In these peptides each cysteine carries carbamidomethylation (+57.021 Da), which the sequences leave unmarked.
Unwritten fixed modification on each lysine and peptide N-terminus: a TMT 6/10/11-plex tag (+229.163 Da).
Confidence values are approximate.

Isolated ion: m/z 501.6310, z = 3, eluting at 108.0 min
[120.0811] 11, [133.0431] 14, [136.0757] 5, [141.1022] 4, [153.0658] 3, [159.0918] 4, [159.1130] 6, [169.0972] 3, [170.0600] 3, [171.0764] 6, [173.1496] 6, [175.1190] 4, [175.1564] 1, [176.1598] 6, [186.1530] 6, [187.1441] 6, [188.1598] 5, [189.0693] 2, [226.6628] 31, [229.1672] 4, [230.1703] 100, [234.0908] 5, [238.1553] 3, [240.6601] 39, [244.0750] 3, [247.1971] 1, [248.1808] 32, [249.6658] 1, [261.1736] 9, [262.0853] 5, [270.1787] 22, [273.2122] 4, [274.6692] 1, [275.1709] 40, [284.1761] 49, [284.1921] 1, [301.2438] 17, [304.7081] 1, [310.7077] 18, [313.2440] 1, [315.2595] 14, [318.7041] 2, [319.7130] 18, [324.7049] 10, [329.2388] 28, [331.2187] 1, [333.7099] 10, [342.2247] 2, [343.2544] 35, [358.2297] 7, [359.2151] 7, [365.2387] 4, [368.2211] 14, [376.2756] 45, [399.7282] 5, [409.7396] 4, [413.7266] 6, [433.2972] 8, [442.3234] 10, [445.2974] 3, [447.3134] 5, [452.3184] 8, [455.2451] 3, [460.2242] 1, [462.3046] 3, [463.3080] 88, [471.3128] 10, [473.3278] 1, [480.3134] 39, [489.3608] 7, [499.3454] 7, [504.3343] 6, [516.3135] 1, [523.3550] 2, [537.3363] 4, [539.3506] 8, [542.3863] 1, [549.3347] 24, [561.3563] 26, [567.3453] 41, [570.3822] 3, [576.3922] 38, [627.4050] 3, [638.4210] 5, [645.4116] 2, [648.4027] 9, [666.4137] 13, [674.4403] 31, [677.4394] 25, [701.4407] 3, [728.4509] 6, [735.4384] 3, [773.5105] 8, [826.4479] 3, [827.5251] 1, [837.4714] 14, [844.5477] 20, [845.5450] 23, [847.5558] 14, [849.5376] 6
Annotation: 376.2756 is y1 +K, 463.3080 is y2 +S, 576.3922 is y3 +L, 677.4394 is y4 +T, 837.4714 is y5 +C, 343.2544 is b1 +L, 480.3134 is b2 +H, 240.6601 is b2++, 567.3453 is b3 +S, 284.1761 is b3++, 666.4137 is b4 +V, 333.7099 is b4++, 826.4479 is b5 +C, 413.7266 is b5++, 445.2974 is y2-H2O, 462.3046 is b2-H2O, 549.3347 is b3-H2O, 275.1709 is b3-H2O++, 648.4027 is b4-H2O, 324.7049 is b4-H2O++, 455.2451 is b6-H2O++, 315.2595 is a1, 452.3184 is a2, 539.3506 is a3, 638.4210 is a4, 234.0908 is CT-CO internal, 244.0750 is CT-H2O internal, 262.0853 is CT internal, 133.0431 is immonium C(cam), 230.1703 is intact tag
Shortlist:
#1 LHSVCTLSK [0.99]
Formula: C60[13C]8H117N15[15N]2O18S | Theoretical neutral mass: 1501.8692 Da | Bonds covered: 8 of 8 | Species: Homo sapiens | Observed mass: 1501.871 Da | Residues the ladder does not order: none

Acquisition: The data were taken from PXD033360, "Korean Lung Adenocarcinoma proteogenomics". Organism of origin: Homo sapiens. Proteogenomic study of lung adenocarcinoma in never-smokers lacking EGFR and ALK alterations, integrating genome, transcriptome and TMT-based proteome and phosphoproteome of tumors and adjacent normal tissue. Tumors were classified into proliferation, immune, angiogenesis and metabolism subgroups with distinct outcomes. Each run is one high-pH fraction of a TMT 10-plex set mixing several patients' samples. Conditions of this sample: material: lung tissue; clinical group: never-smoker lung adenocarcinoma without EGFR or ALK alteration; extract: tryptic peptides, high-pH reversed-phase fraction, global proteome; fraction: 21. Digested with trypsin. The spectra come from Q Exactive, and fragmentation was by HCD.